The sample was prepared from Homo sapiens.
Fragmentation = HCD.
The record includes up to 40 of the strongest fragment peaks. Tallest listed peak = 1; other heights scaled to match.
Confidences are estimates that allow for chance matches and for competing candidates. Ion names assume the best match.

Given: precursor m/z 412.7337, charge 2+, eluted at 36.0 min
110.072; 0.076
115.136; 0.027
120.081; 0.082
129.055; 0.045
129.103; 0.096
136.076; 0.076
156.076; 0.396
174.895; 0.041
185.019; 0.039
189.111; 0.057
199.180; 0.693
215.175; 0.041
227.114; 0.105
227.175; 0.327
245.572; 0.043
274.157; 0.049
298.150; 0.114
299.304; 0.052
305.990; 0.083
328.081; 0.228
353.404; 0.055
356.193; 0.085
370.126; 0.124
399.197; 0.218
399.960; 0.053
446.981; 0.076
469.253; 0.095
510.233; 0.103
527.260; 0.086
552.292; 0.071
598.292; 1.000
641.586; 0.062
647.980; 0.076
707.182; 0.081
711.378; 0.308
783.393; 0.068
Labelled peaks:
* 110.072 = imm H
* 156.076 = y1
* 199.180 = a2
* 227.114 = y2
* 227.175 = b2
* 298.150 = y3
* 356.193 = y7++
* 399.197 = y4
* 510.233 = y5-NH3
* 527.260 = y5
* 598.292 = y6
* 711.378 = y7
Assignment: ILAQTAAH (firm)
Elemental formula: C36H61N11O11
Calculated monoisotopic mass: 823.4552 Da
Mass error: -2.9 ppm
Bond coverage: 7 of 7
Protein match: Cyanocobalamin reductase / alkylcobalamin dealkylase (MMACHC, Q9Y4U1)
Organism: Homo sapiens
Observed mass: 823.453 Da